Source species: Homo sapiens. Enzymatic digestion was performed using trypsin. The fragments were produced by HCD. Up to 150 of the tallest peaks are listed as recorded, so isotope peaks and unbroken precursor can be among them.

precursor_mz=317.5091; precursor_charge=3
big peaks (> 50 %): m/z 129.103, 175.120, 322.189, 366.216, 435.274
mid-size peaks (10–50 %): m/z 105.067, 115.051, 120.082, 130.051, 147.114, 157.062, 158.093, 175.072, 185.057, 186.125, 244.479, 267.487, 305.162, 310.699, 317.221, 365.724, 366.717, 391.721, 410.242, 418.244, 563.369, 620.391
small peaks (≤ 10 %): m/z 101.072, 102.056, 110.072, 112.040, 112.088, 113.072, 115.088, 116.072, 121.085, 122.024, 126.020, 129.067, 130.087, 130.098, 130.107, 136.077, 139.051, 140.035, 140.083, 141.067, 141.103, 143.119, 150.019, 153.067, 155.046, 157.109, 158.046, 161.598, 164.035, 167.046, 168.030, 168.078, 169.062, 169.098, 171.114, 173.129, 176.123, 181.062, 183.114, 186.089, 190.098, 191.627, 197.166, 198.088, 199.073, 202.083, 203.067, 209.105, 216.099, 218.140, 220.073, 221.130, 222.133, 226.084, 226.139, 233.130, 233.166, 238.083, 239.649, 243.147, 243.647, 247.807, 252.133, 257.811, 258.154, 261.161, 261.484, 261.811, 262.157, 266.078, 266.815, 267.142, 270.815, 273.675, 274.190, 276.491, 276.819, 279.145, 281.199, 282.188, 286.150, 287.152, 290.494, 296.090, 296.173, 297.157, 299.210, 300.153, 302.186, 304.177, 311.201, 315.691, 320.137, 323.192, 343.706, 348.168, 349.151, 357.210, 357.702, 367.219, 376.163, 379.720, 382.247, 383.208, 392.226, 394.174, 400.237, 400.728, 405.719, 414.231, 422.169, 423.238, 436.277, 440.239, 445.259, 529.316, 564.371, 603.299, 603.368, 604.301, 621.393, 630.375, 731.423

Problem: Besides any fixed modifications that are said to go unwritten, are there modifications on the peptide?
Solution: Negative.

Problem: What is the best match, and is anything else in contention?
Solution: DSQGKLFR, 0.99

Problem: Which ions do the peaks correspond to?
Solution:
| m/z | ion |
|---|---|
| 175.12 | y1+ |
| 322.19 | y2+ |
| 161.60 | y2++ |
| 435.27 | y3+ |
| 218.14 | y3++ |
| 563.37 | y4+ |
| 282.19 | y4++ |
| 620.39 | y5+ |
| 310.70 | y5++ |
| 418.24 | y7++ |
| 203.07 | b2+ |
| 157.11 | y1-H2O+ |
| 158.09 | y1-NH3+ |
| 304.18 | y2-H2O+ |
| 305.16 | y2-NH3+ |
| 273.68 | y4-NH3++ |
| 603.37 | y5-NH3+ |
| 302.19 | y5-NH3++ |
| 731.42 | y6-NH3+ |
| 366.22 | y6-NH3++ |
| 185.06 | b2-H2O+ |
| 175.07 | a2+ |
| 186.09 | QG internal |
| 186.13 | GK internal |
| 198.09 | SQ-H2O internal |
| 216.10 | SQ internal |
| 233.17 | LF-CO internal |
| 261.16 | LF internal |
| 299.21 | GKL internal |
| 101.07 | imm(Q) |
| 112.09 | imm(R-NH3) |
| 120.08 | imm(F) |
| 121.09 | imm(F) M+1 |
| 176.12 | y1+ M+1 |
| 311.20 | y5++ M+1 |
| 323.19 | y2+ M+1 |
| 366.72 | y6-NH3++ M+1 |
| 367.22 | y6-NH3++ M+2 |
| 436.28 | y3+ M+1 |
| 564.37 | y4+ M+1 |
| 621.39 | y5+ M+1 |

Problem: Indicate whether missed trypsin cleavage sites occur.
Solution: 1 skipped, after K5.

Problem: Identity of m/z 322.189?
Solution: For m/z 322.189, the assignment is y2+: the last 2 residues (FR), charge 1+.